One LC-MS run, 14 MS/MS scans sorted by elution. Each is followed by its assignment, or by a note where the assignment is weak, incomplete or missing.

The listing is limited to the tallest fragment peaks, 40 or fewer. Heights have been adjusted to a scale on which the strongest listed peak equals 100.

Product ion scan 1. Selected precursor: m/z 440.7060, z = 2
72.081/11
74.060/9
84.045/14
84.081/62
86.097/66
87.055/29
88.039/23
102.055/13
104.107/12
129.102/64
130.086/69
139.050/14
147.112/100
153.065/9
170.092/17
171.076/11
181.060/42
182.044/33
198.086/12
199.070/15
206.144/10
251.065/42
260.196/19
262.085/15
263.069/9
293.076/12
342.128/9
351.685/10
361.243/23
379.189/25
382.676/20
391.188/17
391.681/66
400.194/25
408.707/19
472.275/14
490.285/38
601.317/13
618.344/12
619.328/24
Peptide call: NM[+15.9949]EQ[+0.9840]TIK, probability 95%
Peak identities: 147.11 = y1 +K, 260.20 = y2 +I, 361.24 = y3 +T, 490.29 = y4 +Q[+0.9840], 619.33 = y5 +E, 262.09 = b2 +NM[+15.9949], 129.10 = y1-H2O, 130.09 = y1-NH3, 472.28 = y4-H2O, 601.32 = y5-H2O, 198.09 = b2-CH4SO, 87.06 = a1, 408.71 = precursor-CH4SO++, 74.06 = Imm-T, 84.05 = Imm-E-H2O, 84.08 = Imm-K-NH3, 86.10 = Imm-L/I, 102.06 = Imm-E

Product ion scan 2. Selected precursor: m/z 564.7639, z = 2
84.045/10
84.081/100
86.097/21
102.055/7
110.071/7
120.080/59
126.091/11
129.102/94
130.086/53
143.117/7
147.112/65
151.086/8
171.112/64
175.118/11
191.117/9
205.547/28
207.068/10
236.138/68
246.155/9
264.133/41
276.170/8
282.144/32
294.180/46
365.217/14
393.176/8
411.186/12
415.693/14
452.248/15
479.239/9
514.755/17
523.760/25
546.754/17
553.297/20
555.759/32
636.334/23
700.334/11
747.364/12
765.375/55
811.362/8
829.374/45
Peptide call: [+42.0106]-EKEM[+15.9949]TSAFK, probability 85%
Peak identities: 147.11 = y1 +K, 294.18 = y2 +F, 365.22 = y3 +A, 452.25 = y4 +S, 553.30 = y5 +T, 700.33 = y6 +M[+15.9949], 829.37 = y7 +E, 479.24 = y8++ +K, 129.10 = y1-H2O, 130.09 = y1-NH3, 276.17 = y2-H2O, 636.33 = y6-CH4SO, 765.38 = y7-CH4SO, 811.36 = y7-H2O, 282.14 = b2-H2O, 411.19 = b3-H2O, 555.76 = precursor-H2O++, 84.05 = Imm-E-H2O, 84.08 = Imm-K-NH3, 102.06 = Imm-E, 120.08 = Imm-F

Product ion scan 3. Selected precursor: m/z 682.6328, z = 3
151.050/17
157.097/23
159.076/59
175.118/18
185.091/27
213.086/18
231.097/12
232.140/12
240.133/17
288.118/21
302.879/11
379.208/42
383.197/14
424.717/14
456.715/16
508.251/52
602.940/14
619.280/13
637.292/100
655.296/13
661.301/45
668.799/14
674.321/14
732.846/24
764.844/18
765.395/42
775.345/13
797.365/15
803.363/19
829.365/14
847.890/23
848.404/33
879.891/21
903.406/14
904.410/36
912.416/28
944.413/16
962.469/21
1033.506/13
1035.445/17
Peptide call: SAETEK[+43.0058]EMANM[+15.9949]KEEFGR, probability 55% / SAETEK[+43.0058]EM[+15.9949]ANMKEEFGR, probability 15%
Peak identities (first sequence): 175.12 = y1 +R, 232.14 = y2 +G, 379.21 = y3 +F, 508.25 = y4 +E, 637.29 = y5 +E, 383.20 = y6++ +K, 912.42 = y7 +M[+15.9949], 456.72 = y7++, 764.84 = y12++, 829.37 = y13++ +E, 879.89 = y14++ +T, 944.41 = y15++ +E, 159.08 = b2 +SA, 288.12 = b3 +E, 619.28 = y5-H2O, 424.72 = y7-CH4SO++, 962.47 = y8-CH4SO, 1033.51 = y9-CH4SO, 732.85 = y12-CH4SO++, 797.37 = y13-CH4SO++, 847.89 = y14-CH4SO++, 661.30 = precursor-CH4SO+++, 213.09 = int ET-H2O, 231.10 = int ET

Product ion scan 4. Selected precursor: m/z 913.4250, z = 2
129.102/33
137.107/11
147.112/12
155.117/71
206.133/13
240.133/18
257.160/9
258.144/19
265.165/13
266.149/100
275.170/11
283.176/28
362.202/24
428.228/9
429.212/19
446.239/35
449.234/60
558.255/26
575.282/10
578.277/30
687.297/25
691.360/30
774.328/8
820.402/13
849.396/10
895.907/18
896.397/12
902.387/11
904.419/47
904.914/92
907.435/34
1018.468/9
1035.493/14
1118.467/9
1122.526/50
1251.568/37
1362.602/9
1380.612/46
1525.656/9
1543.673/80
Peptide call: no peptide assigned

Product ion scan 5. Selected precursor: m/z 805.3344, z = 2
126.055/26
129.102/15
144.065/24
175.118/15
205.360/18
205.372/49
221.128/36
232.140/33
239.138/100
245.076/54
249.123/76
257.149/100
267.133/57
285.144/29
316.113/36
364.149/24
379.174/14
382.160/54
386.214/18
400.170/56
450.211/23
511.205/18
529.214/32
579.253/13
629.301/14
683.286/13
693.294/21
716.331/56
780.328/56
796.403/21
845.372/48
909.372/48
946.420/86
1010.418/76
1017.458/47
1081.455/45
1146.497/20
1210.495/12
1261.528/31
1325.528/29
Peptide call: [+42.0106]-ELDEATESNEAM[+15.9949]GR, probability 40%
Peak identities: 175.12 = y1 +R, 232.14 = y2 +G, 379.17 = y3 +M[+15.9949], 450.21 = y4 +A, 579.25 = y5 +E, 693.29 = y6 +N, 780.33 = y7 +S, 909.37 = y8 +E, 1010.42 = y9 +T, 1081.46 = y10 +A, 1210.50 = y11 +E, 1325.53 = y12 +D, 285.14 = b2 +[+42.0106]-EL, 400.17 = b3 +D, 529.21 = b4 +E, 386.21 = y4-CH4SO, 629.30 = y6-CH4SO, 716.33 = y7-CH4SO, 845.37 = y8-CH4SO, 946.42 = y9-CH4SO, 1017.46 = y10-CH4SO, 1146.50 = y11-CH4SO, 1261.53 = y12-CH4SO, 267.13 = b2-H2O, 382.16 = b3-H2O, 511.21 = b4-H2O, 683.29 = b6-H2O, 144.07 = a1, 257.15 = a2, 245.08 = int DE, 316.11 = int DEA

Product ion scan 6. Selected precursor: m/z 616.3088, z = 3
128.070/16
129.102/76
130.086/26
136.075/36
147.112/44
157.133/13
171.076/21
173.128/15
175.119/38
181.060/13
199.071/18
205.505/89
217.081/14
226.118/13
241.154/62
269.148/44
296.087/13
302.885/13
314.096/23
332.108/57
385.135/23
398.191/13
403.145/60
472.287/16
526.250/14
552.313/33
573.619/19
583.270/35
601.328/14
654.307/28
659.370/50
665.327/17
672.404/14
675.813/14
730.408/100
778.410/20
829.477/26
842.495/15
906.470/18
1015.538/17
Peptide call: [+26.0157]-LEEAGGATSVQIEM[+15.9949]NKK, probability 90%
Peak identities: 147.11 = y1 +K, 665.33 = y5, 778.41 = y6 +I, 906.47 = y7 +Q, 269.15 = b2 +[+26.0157]-LE, 398.19 = b3 +E, 526.25 = b5 +AG, 583.27 = b6 +G, 654.31 = b7 +A, 129.10 = y1-H2O, 130.09 = y1-NH3, 472.29 = y4-CH4SO, 601.33 = y5-CH4SO, 241.15 = a2

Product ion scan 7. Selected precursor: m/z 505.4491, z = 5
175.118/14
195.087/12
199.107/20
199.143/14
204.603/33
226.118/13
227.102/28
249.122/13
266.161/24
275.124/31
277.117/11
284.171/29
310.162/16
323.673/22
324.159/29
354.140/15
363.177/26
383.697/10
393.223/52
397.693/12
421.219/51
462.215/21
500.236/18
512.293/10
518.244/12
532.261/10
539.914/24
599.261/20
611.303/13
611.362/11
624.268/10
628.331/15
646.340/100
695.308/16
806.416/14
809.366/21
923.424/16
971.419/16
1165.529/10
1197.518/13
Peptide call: [+26.0157]-LSGHPEFEAGNVHTDFIPQHHK, probability 40%
Peak identities: 284.17 = y2 +HK, 646.34 = y5 +PQH, 323.67 = y5++, 421.22 = b4, 324.16 = b6++ +PE, 397.69 = b7++ +F, 923.42 = b8 +E, 462.22 = b8++, 1165.53 = b11 +AGN, 809.37 = b15++, 539.91 = b15+++, 266.16 = y2-H2O, 532.26 = y4-NH3, 199.14 = a2, 393.22 = a4, 195.09 = int GH, 199.11 = int PE-CO, 226.12 = int PQ, 227.10 = int PE, 249.12 = int EF-CO, 275.12 = int HH, 277.12 = int EF, 354.14 = int HTD, 363.18 = int PQH, 500.24 = int PQHH

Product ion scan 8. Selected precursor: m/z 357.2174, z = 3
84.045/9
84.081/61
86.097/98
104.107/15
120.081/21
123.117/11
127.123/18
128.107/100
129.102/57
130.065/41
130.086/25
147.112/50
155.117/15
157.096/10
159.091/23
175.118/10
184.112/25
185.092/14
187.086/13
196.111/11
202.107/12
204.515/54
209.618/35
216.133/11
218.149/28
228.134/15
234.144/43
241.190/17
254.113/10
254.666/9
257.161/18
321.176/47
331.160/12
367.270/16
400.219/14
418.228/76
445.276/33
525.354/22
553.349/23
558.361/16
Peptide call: [+26.0157]-KLVWVPSSK, probability 90%
Peak identities: 147.11 = y1 +K, 234.14 = y2 +S, 321.18 = y3 +S, 418.23 = y4 +P, 209.62 = y4++, 155.12 = b1 +[+26.0157]-K, 367.27 = b3 +LV, 553.35 = b4 +W, 129.10 = y1-H2O, 130.09 = y1-NH3, 216.13 = y2-H2O, 400.22 = y4-H2O, 127.12 = a1, 525.35 = a4, 157.10 = int PS-CO, 185.09 = int PS, 84.08 = Imm-K-NH3, 86.10 = Imm-L/I, 159.09 = Imm-W

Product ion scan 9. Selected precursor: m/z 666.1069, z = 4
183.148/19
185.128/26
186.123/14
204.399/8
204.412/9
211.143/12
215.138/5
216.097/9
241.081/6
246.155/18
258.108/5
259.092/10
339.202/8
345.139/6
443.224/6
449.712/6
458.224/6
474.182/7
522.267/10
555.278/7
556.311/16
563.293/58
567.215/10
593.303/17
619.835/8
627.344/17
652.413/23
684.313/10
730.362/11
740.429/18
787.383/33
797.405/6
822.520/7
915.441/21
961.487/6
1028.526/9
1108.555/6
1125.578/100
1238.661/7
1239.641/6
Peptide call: IAAGEK[+57.0215]IPLSQEEIPLQGHAFEAR, probability 70%
Peak identities: 246.16 = y2 +AR, 522.27 = y4 +FE, 593.30 = y5 +A, 730.36 = y6 +H, 787.38 = y7 +G, 915.44 = y8 +Q, 458.22 = y8++, 1028.53 = y9 +L, 1125.58 = y10 +P, 563.29 = y10++, 1238.66 = y11 +I, 619.84 = y11++, 961.49 = y17++, 185.13 = b2 +IA, 627.34 = b6, 740.43 = b7 +I, 449.71 = y8-NH3++, 1108.56 = y10-NH3, 183.15 = int IP-CO, 211.14 = int IP, 216.10 = int SQ, 241.08 = int EE-H2O, 258.11 = int QE, 259.09 = int EE, 339.20 = int PLQ, 345.14 = int SQE, 443.22 = int AGEK[+57.0215], 474.18 = int SQEE, 555.28 = int PLSQE

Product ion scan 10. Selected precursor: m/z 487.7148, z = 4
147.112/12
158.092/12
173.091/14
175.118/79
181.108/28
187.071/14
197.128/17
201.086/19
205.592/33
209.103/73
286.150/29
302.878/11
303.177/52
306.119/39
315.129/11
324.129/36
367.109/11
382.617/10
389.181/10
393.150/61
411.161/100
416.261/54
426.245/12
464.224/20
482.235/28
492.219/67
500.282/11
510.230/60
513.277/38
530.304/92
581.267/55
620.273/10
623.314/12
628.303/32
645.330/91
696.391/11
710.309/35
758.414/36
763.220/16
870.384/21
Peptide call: HADSVAELGEQIDNLQR with an iron(III) ion in place of three protons (+52.911 Da) (unlocalised), probability 90%
Peak identities: 175.12 = y1 +R, 303.18 = y2 +Q, 416.26 = y3 +L, 530.30 = y4 +N, 645.33 = y5 +D, 758.41 = y6 +I, 209.10 = b2 +HA, 324.13 = b3 +D, 411.16 = b4 +S, 510.23 = b5 +V, 581.27 = b6 +A, 763.22 = b7 +E[+52.9115], 158.09 = y1-NH3, 286.15 = y2-NH3, 513.28 = y4-NH3, 628.30 = y5-NH3, 306.12 = b3-H2O, 393.15 = b4-H2O, 492.22 = b5-H2O, 181.11 = a2, 482.24 = a5, 187.07 = int AD, 315.13 = int GEQ

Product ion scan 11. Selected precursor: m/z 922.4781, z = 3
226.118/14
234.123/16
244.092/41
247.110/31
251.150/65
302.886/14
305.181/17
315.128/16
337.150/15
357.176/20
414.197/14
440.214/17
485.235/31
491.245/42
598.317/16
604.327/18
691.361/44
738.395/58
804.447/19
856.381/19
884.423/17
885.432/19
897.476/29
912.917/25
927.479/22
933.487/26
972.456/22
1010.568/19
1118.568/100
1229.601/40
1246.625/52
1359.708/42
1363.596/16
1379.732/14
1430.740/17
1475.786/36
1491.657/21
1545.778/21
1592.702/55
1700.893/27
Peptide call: VM[+15.9949]LSFGPSGATPQPPGVDLPSPSRPEK selected as M+1, probability 60%
Peak identities: 897.48 = y8, 1010.57 = y9 +L, 1475.79 = y14, 738.40 = y14++, 1700.89 = y16 +PQ, 247.11 = b2 +VM[+15.9949]

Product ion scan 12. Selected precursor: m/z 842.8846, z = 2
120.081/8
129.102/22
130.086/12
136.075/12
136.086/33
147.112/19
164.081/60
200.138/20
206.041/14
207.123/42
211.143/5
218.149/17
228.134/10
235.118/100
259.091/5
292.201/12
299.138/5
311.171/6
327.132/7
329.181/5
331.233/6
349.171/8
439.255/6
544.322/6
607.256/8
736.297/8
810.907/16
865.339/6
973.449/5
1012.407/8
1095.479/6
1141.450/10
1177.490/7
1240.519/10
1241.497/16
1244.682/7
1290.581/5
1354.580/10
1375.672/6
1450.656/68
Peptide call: [+26.0157]-HAPLVEFEEEESDK, probability 85%
Peak identities: 147.11 = y1 +K, 349.17 = y3 +SD, 607.26 = y5 +EE, 736.30 = y6 +E, 865.34 = y7 +E, 1012.41 = y8 +F, 1141.45 = y9 +E, 1240.52 = y10 +V, 1450.66 = y12 +PL, 164.08 = b1 +[+26.0157]-H, 235.12 = b2 +A, 544.32 = b5 +PLV, 129.10 = y1-H2O, 130.09 = y1-NH3, 136.09 = a1, 207.12 = a2, 211.14 = int PL, 259.09 = int EE, 439.26 = int PLVE, 120.08 = Imm-F

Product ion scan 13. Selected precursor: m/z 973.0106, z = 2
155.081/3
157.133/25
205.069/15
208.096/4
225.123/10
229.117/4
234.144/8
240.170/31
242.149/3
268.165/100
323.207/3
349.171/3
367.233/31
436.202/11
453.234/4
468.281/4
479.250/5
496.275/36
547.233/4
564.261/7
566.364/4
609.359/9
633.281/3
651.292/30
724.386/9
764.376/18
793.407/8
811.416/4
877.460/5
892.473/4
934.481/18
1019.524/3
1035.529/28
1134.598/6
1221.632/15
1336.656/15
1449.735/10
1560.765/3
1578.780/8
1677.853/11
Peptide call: [+26.0157]-LQVELDSVTGLLSQSDSK, probability 85%
Peak identities: 234.14 = y2 +SK, 349.17 = y3 +D, 436.20 = y4 +S, 564.26 = y5 +Q, 651.29 = y6 +S, 764.38 = y7 +L, 877.46 = y8 +L, 934.48 = y9 +G, 1035.53 = y10 +T, 1134.60 = y11 +V, 1221.63 = y12 +S, 1336.66 = y13 +D, 1449.74 = y14 +L, 1578.78 = y15 +E, 1677.85 = y16 +V, 268.17 = b2 +[+26.0157]-LQ, 367.23 = b3 +V, 496.28 = b4 +E, 609.36 = b5 +L, 724.39 = b6 +D, 811.42 = b7 +S, 547.23 = y5-NH3, 633.28 = y6-H2O, 1560.77 = y15-H2O, 479.25 = b4-NH3, 793.41 = b7-H2O, 892.47 = b8-H2O, 240.17 = a2, 468.28 = a4, 229.12 = int VE

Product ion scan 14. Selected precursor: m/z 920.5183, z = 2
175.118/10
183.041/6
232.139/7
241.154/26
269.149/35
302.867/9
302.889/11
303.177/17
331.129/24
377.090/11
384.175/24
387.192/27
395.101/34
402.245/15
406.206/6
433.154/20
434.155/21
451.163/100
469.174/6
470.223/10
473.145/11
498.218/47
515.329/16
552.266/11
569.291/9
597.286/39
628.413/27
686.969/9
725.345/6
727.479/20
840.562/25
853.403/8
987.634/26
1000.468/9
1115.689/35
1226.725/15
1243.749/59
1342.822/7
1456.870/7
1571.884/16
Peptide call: [+26.0157]-IEDNVQQFLVLLVAGR, probability 90%
Peak identities: 175.12 = y1 +R, 232.14 = y2 +G, 303.18 = y3 +A, 402.25 = y4 +V, 515.33 = y5 +L, 628.41 = y6 +L, 727.48 = y7 +V, 840.56 = y8 +L, 987.63 = y9 +F, 1115.69 = y10 +Q, 1243.75 = y11 +Q, 1342.82 = y12 +V, 1456.87 = y13 +N, 1571.88 = y14 +D, 269.15 = b2 +[+26.0157]-IE, 384.18 = b3 +D, 498.22 = b4 +N, 597.29 = b5 +V, 725.35 = b6 +Q, 853.40 = b7 +Q, 1000.47 = b8 +F, 1226.73 = y11-NH3, 241.15 = a2, 470.22 = a4, 569.29 = a5

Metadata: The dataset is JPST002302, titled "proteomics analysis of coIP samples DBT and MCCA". Derived from Mus musculus. Heart lysates in RIPA buffer immunoprecipitated with anti-DBT, anti-MCCA or IgG on protein G beads; tryptic peptides analysed label-free by nanoLC C18 on Q Exactive HF, positive ESI, data-dependent acquisition. Experimental condition: genotype: wild type; treatment: anti-MCCA antibody pull-down. enzyme=trypsin. Ions fragmented via HCD.